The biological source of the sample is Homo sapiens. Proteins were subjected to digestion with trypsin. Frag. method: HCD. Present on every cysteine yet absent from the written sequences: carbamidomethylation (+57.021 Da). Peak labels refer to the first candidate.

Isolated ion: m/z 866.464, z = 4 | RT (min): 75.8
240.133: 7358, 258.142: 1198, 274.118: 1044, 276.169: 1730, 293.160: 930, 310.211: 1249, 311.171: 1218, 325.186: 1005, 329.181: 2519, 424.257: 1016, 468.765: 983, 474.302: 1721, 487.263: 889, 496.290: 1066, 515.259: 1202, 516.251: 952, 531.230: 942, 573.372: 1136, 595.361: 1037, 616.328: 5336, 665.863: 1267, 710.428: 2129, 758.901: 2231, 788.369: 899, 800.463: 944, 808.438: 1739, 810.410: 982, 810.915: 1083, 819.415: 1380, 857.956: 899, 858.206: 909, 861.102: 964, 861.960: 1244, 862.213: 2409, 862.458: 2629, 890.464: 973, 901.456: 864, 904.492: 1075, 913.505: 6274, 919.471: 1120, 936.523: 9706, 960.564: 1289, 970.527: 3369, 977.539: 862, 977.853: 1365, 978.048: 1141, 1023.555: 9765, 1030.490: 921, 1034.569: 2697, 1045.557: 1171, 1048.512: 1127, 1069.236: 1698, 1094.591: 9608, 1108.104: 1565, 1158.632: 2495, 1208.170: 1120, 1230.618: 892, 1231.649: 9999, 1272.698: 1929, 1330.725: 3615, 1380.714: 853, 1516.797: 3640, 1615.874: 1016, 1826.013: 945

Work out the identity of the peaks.
b2-H2O = 240.133 | b2 = 258.142 | internal SW = 274.118 | y2 = 276.169 | internal PLV = 310.211 | b3-H2O = 311.171 | internal NPL = 325.186 | b3 = 329.181 | internal NPLV = 424.257 | y8++ = 468.765 | y4 = 474.302 | internal FKNP = 487.263 | internal PLVW = 496.290 | b5-H2O = 515.259 | b5-NH3 = 516.251 | y5 = 573.372 | internal PLVWV = 595.361 | y11++ = 616.328 | y12++ = 665.863 | y6 = 710.428 | y13++ = 758.901 | b7-H2O = 788.369 | y14++ = 808.438 | b14-H2O++ = 810.410 | b14-NH3++ = 810.915 | b14++ = 819.415 | precursor-H2O++++ = 861.960 | precursor-NH3++++ = 862.213 | precursor-NH3++++ isotope = 862.458 | b8-H2O = 901.456 | y16-H2O++ = 904.492 | y16++ = 913.505 | b8 = 919.471 | y8 = 936.523 | y17++ = 970.527 | y9 = 1023.555 | b9-H2O = 1030.490 | y18++ = 1034.569 | y27+++ = 1045.557 | b9 = 1048.512 | y28+++ = 1069.236 | y10 = 1094.591 | y19++ = 1108.104 | y20++ = 1158.632 | y21++ = 1208.170 | b11-H2O = 1230.618 | y11 = 1231.649 | y22++ = 1272.698 | y12 = 1330.725 | y13 = 1516.797 | y14 = 1615.874 | y16 = 1826.013

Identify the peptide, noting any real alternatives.
EKAGFSWIEVTFKNPLVWVHASPEHVVVTR
Assignment confidence: very high
Close rivals: none close

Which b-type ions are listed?
b2, b3, b8, b9 and b14.

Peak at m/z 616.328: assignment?
m/z 616.328 is identified as y11++, representing the last 11 residues (HASPEHVVVTR), charge 2+.

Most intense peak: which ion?
You are looking at y11 at m/z 1231.649, which corresponds to the last 11 residues (HASPEHVVVTR), charge 1+.

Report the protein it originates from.
Inter-alpha-trypsin inhibitor heavy chain H4 (ITIH4, Q14624), residues 776 to 805.